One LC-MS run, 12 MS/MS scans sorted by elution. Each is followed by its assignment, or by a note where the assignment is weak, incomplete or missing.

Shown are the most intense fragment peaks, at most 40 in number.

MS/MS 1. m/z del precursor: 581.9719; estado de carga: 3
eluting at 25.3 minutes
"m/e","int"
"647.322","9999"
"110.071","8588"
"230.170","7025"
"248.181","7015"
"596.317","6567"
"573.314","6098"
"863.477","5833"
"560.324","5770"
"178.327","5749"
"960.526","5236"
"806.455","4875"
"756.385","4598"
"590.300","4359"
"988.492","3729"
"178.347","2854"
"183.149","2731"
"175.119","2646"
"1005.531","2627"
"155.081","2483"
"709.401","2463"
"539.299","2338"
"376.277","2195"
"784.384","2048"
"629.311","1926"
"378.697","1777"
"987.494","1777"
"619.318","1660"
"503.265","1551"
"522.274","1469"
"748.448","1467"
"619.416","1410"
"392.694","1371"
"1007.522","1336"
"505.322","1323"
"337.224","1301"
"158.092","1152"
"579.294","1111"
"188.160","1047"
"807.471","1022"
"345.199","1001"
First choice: (tmt)-DGTSGHPGPIGPP(ox)GPR, likely, 65%; or none of these, unlikely, 35%
Measured neutral mass: 1742.894 Da
Labelled peaks:
ion	m/z
b5	647.322
immonium H	110.071
cleaved tag	230.170
y6	596.317
y9	863.477
y10	960.526
y8	806.455
a6	756.385
b4	590.300
y1	175.119
internal PG	155.081
y7	709.401
y5	539.299
b6	784.384
b5-H2O	629.311
b3	503.265
y5-NH3	522.274
b6++	392.694
y1-NH3	158.092
y6-NH3	579.294
b1	345.199

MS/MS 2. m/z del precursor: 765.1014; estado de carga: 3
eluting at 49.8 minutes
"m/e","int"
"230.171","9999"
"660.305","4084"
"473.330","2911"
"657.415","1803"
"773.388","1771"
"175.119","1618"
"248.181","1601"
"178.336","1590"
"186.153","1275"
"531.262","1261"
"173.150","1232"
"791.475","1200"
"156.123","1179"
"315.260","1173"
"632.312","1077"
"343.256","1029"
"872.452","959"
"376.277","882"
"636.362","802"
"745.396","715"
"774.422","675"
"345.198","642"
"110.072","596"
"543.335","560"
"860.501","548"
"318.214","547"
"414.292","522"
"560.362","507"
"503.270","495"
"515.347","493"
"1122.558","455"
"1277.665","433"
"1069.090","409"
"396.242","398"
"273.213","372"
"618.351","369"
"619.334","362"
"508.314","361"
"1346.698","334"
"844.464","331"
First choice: (tmt)-IAEK(tmt)DEEIDQMK(tmt)R isolated at M+1, confident, 99%
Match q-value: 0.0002
Measured neutral mass: 2292.282 Da (M+1 peak)
Stretches of unproven order: K4-D5, E6-D9, Q10-K12
Labelled peaks:
ion	m/z
cleaved tag	230.171
y1	175.119
y4	791.475
a1	315.260
b1	343.256
b11-NH3++	872.452
b3	543.335
b2	414.292
y8	1277.665
y4++	396.242
b5++	508.314

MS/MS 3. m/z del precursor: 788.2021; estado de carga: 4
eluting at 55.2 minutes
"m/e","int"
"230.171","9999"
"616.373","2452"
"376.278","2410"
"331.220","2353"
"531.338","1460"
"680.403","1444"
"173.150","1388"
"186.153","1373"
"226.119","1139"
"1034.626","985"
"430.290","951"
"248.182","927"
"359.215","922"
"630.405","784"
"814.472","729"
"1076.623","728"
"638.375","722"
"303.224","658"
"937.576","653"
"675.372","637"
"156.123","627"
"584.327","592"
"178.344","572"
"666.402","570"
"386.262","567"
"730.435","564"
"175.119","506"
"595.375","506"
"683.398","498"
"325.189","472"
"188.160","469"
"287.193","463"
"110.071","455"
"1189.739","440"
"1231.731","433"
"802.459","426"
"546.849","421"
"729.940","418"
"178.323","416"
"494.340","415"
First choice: (tmt)-TVTVK(tmt)EDQVMQQNPPK(tmt)FDK(tmt) isolated at M+1, likely, 70%; or (tmt)-TVTVK(tmt)EDQVMQQN(deam)PPK(tmt)FDK(tmt), unlikely, 15%
Measured neutral mass: 3148.779 Da (M+1 peak)
Labelled peaks under the best match:
ion	m/z
cleaved tag	230.171
b7++	616.373
y1	376.278
b1	331.220
b3	531.338
b8++	680.403
b2	430.290
b4	630.405
internal PPK(tmt)FD	814.472
y3	638.375
a1	303.224
y6++	595.375
y6	1189.739
b7	1231.731
y5++	546.849
b9++	729.940
b5++	494.340

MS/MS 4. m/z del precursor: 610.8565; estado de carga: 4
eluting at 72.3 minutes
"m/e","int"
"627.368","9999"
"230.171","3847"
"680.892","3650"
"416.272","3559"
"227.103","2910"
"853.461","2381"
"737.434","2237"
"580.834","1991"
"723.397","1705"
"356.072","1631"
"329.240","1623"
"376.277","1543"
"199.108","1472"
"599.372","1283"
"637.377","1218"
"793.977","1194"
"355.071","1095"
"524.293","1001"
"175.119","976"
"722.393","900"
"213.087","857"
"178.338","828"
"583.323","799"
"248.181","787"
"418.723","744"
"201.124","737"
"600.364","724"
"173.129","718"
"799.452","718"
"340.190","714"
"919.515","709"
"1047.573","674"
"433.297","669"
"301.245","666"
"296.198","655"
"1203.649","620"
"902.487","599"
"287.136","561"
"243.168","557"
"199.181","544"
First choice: (tmt)-VSPNPELLSLLQNSEGK(tmt)R isolated at M+1, confident, 99%
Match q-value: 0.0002
Measured neutral mass: 2439.397 Da (M+1 peak)
Stretches of unproven order: P3-N4, P5-E6, N13-K17
Labelled peaks:
ion	m/z
b4	627.368
cleaved tag	230.171
y10++	680.892
b2	416.272
internal PE	227.103
b6	853.461
y11++	737.434
y8++	580.834
b1	329.240
internal PE-CO	199.108
a4	599.372
y9++	637.377
y12++	793.977
y7++	524.293
y1	175.119
internal LS	201.124
internal LS-CO	173.129
internal PEL	340.190
y6	919.515
y7	1047.573
a1	301.245
y6-NH3	902.487

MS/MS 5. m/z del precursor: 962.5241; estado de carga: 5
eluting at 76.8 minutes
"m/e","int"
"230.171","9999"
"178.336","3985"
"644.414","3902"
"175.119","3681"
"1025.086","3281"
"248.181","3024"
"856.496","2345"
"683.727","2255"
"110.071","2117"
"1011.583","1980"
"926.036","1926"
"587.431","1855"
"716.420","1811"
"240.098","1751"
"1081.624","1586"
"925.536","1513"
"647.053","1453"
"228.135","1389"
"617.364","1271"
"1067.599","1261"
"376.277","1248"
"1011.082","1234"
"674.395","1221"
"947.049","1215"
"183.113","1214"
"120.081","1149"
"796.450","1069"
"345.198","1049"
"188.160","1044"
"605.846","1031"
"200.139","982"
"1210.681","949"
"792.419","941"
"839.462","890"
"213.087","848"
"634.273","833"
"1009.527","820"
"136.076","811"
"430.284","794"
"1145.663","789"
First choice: (tmt)-K(tmt)VHEEEIRELQAQLQEQQVQVEMDMSK(tmt)PDLTAALR isolated at M+1, probable, 85%; or none of these, unlikely, 15%
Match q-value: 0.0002
Measured neutral mass: 4807.584 Da (M+1 peak)
Stretches of unproven order: V2-E5, I7-Q11, A12-Q13, L14-Q15, E16-E22, M23-D24, M25-K27, P28-D29, L30-T31, A32-L34
Labelled peaks:
ion	m/z
cleaved tag	230.171
y6	644.414
y1	175.119
b13++	1025.086
y8	856.496
b13+++	683.727
immonium H	110.071
b11++ isotope	926.036
b1	587.431
y11++	716.420
b5	1081.624
b11++	925.536
internal QV	228.135
b11+++	617.364
b9-NH3++	796.450
b6++	605.846
internal QV-CO	200.139
b6	1210.681
y13++	839.462
internal PD	213.087
y4	430.284
b15++	1145.663

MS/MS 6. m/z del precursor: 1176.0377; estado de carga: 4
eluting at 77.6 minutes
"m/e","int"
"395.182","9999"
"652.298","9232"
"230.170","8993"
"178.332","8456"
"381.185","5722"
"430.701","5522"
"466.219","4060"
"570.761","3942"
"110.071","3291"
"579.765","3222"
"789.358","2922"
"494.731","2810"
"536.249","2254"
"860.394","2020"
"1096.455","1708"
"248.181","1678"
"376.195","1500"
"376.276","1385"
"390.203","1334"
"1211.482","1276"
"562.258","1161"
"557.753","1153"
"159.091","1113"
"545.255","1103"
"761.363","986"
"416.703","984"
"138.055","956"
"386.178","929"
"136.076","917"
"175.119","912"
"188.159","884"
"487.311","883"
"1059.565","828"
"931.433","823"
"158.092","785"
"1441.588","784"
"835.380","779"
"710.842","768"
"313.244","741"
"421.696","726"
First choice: (tmt)-C(cam)FDHAAGTSYVVGETWEK(tmt)PYQGWMMVDC(cam)TC(cam)LGEGSGR isolated at M+1, probable, 90%
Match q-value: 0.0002
Measured neutral mass: 4700.122 Da (M+1 peak)
Stretches of unproven order: F2-D3, S9-M24, M25-V26, C28-T29, C30-L31, G32-E33, G34-G36
Labelled peaks:
ion	m/z
b4++	395.182
b3	652.298
cleaved tag	230.170
b5++	430.701
b6++	466.219
immonium H	110.071
b9-H2O++	579.765
b4	789.358
b7++	494.731
b8-H2O++	536.249
b5	860.394
y10	1096.455
y4	376.195
b1	390.203
y11	1211.482
y6	562.258
immonium W	159.091
b8++	545.255
a4	761.363
b4-H2O++	386.178
immonium Y	136.076
y1	175.119
internal EK(tmt)	487.311
b6	931.433
y1-NH3	158.092
y13	1441.588
y8	835.380
b5-H2O++	421.696

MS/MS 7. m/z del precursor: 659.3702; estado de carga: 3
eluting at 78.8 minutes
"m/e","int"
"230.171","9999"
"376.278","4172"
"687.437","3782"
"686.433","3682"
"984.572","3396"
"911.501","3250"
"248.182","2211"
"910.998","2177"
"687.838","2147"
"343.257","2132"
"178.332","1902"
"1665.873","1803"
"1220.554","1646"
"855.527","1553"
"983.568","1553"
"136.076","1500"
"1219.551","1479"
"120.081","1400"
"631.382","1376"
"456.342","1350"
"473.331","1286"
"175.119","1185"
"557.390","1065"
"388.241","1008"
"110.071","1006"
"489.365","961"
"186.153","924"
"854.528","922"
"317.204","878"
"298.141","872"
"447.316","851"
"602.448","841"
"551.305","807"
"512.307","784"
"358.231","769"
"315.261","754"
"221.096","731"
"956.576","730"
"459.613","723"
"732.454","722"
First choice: (tmt)-SAYLMGLNSADLLK(tmt) and a sodium ion in place of a proton (+21.982 Da), position not fixed by the fragments, possible, 40%; or none of these, possible, 60%
Measured neutral mass: 1975.089 Da
Labelled peaks:
ion	m/z
cleaved tag	230.171
y1	376.278
immonium Y	136.076
b2	388.241
y2	489.365
b1	317.204
y3	602.448
b3	551.305

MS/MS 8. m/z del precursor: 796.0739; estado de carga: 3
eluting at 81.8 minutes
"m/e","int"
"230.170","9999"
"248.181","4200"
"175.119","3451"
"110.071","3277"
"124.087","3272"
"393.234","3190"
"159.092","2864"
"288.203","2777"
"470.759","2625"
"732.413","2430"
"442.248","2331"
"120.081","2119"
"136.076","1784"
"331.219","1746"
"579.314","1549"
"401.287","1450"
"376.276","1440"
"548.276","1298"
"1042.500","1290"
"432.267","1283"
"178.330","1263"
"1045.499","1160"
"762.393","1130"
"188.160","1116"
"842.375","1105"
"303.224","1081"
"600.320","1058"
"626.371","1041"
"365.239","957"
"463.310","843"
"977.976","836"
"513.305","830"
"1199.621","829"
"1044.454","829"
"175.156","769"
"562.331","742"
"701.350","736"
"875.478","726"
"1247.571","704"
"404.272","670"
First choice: none found
Measured neutral mass: 2385.200 Da

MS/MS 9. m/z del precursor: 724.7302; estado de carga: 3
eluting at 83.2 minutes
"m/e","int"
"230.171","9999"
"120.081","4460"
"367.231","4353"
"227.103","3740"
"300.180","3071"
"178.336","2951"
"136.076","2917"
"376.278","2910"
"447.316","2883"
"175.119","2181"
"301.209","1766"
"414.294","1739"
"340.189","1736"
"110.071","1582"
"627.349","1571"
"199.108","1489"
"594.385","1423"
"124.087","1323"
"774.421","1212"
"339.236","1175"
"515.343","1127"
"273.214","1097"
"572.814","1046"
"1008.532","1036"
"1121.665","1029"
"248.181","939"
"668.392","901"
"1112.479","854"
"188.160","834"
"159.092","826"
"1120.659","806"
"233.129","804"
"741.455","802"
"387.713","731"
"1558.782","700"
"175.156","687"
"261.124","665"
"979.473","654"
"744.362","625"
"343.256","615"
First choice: (tmt)-ALTVPELTQQMFDAK(tmt) plus a sodium ion in place of a proton (+21.982 Da), site not determined, possible, 40%; or none of these, possible, 60%
Measured neutral mass: 2171.169 Da
Labelled peaks:
ion	m/z
cleaved tag	230.171
immonium F	120.081
y1	376.278
y2	447.316
b1	301.209
b2	414.294
b3	515.343
a1	273.214
y11	1558.782

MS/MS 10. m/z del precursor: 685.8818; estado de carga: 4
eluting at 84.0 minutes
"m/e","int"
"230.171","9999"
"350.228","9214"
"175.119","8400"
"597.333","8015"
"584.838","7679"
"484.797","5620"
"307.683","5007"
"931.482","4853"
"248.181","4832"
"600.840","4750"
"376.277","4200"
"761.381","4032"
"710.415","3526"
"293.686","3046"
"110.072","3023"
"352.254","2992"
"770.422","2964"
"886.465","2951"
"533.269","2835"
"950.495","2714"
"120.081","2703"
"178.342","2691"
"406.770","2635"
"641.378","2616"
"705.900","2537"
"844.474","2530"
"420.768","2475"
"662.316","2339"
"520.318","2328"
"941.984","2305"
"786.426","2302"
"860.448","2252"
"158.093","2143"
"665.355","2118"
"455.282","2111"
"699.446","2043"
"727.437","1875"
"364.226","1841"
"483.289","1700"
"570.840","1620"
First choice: (tmt)-RNNLLQAELEELRAVVEQTER isolated at M+1, confident, 99%
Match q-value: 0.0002
Measured neutral mass: 2739.498 Da (M+1 peak)
Stretches of unproven order: R1-N3, L12-R13, Q18-E20
Labelled peaks:
ion	m/z
cleaved tag	230.171
y1	175.119
b3-NH3	597.333
b8++	584.838
b6++	484.797
b3++	307.683
y8	931.482
y10++	600.840
y6	761.381
b4-NH3	710.415
b11++	770.422
y15++	886.465
y4	533.269
y16++	950.495
b9++	641.378
b10++	705.900
b5++	420.768
y5	662.316
b7++	520.318
y16-NH3++	941.984
y13++	786.426
y7	860.448
y1-NH3	158.093
y11++	665.355
a4	699.446
b4	727.437
b4++	364.226
b2-NH3	483.289

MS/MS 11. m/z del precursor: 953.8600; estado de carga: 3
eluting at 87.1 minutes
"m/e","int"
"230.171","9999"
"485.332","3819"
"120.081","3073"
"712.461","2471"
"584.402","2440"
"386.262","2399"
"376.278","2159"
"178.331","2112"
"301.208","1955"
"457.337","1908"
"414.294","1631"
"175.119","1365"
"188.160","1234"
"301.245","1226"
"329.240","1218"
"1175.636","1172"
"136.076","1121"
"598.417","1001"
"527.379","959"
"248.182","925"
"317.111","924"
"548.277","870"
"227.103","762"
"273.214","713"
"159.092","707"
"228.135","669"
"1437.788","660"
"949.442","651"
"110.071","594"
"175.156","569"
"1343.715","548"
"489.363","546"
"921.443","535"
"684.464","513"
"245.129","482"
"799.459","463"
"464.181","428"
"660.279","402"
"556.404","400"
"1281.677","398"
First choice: (tmt)-AIIAWMEK(tmt)N(deam)PFVLGANLNGGER, possible, 50%; or (tmt)-AIIAWMEK(tmt)NPFVLGANLN(deam)GGER, unlikely, 10%; or (tmt)-AIIAWMEK(tmt)NPFVLGANLNGGER isolated at M+1, unlikely, 10%; or none of these, unlikely, 30%
Measured neutral mass: 2858.558 Da
Labelled peaks under the best match:
ion	m/z
cleaved tag	230.171
immonium F	120.081
b1	301.208
b2	414.294
y1	175.119
b4	598.417
b3	527.379
a1	273.214
immonium W	159.092
y13	1343.715

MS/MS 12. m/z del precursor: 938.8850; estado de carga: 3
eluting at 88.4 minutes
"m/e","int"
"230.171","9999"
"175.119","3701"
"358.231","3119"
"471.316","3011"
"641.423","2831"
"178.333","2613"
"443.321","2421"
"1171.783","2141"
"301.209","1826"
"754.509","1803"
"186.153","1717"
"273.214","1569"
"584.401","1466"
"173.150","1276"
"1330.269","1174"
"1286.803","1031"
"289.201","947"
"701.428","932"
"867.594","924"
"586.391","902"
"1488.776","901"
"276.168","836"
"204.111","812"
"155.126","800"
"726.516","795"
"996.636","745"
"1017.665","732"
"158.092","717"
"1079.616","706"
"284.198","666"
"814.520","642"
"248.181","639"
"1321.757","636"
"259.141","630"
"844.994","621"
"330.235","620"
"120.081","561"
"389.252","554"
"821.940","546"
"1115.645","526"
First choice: (tmt)-AGLLGLLEEMRDDK(tmt)LAQLITR isolated at M+1, confident, 99%
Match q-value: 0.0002
Measured neutral mass: 2813.633 Da (M+1 peak)
Stretches of unproven order: M10-D12, A16-L18
Labelled peaks:
ion	m/z
cleaved tag	230.171
y1	175.119
b2	358.231
b3	471.316
b5	641.423
a3	443.321
y8	1171.783
b1	301.209
b6	754.509
a1	273.214
b4	584.401
y9	1286.803
y6	701.428
b7	867.594
y8++	586.391
y2	276.168
a6	726.516
b8	996.636
y1-NH3	158.092
internal GLL	284.198
y7	814.520
y2-NH3	259.141
y12++	844.994
a2	330.235
y3	389.252
b13++	821.940
y17++	1115.645

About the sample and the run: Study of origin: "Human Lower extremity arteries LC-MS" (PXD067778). The sample under study is from Homo sapiens. The study screens proteins in lower extremity arteries from patients with type 2 diabetes and from non-diabetic controls to find therapeutic targets for diabetic vascular complications. Three diabetic and three control artery samples, obtained at amputation, were labelled with a 6-plex TMT and measured together in repeated injections. The digestion used trypsin. These are HCD spectra acquired on TripleTOF 5600.